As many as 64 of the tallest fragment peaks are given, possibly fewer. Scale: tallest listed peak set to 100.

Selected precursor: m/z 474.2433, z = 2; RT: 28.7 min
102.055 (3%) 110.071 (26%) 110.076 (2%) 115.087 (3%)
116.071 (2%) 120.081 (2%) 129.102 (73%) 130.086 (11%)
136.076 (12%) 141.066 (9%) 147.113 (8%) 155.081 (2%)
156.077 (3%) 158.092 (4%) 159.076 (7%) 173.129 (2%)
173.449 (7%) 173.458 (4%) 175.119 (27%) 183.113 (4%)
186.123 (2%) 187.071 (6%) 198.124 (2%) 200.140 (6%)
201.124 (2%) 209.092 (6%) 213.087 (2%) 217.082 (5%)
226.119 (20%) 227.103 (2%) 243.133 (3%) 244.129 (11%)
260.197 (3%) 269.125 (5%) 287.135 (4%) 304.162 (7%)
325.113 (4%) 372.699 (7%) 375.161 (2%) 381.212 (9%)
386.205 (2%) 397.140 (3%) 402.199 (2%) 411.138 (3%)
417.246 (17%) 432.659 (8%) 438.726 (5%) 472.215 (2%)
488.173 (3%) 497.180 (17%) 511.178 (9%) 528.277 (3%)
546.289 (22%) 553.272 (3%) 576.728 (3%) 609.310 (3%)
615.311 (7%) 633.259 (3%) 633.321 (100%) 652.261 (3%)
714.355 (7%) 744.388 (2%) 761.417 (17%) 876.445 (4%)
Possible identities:
#1 ADKSEIER: firm
Chemical formula: C38H66N12O16
Monoisotopic mass: 946.4720 Da
Error: +0.1 ppm
Protein match: Peptidase C26 (HMPREF0397_0372, D5RAY7)
Residues: 169-176
Residues the ladder does not order: none
Fragment matches:
m/z 102.06: imm(E)
m/z 158.09: y1-NH3
m/z 159.08: a2
m/z 175.12: y1
m/z 187.07: b2
m/z 217.08: int SE
m/z 243.13: int EI
m/z 244.13: int DK
m/z 287.14: y2-NH3
m/z 304.16: y2
m/z 372.70: y6-NH3^2
m/z 381.21: y6^2
m/z 402.20: b4
m/z 417.25: y3
m/z 438.73: y7^2
m/z 528.28: y4-H2O
m/z 546.29: y4
m/z 615.31: y5-H2O
m/z 633.32: y5
m/z 744.39: y6-NH3
m/z 761.42: y6
m/z 876.45: y7

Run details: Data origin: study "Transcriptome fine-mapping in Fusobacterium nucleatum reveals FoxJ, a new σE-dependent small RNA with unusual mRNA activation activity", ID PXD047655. organism=Fusobacterium nucleatum subsp. nucleatum ATCC 23726. The sample: strain: ATCC 23726; material: cells; genome: NZ_CP028109.1. The protease used was trypsin. Instrument: Orbitrap Fusion; fragmentation: HCD.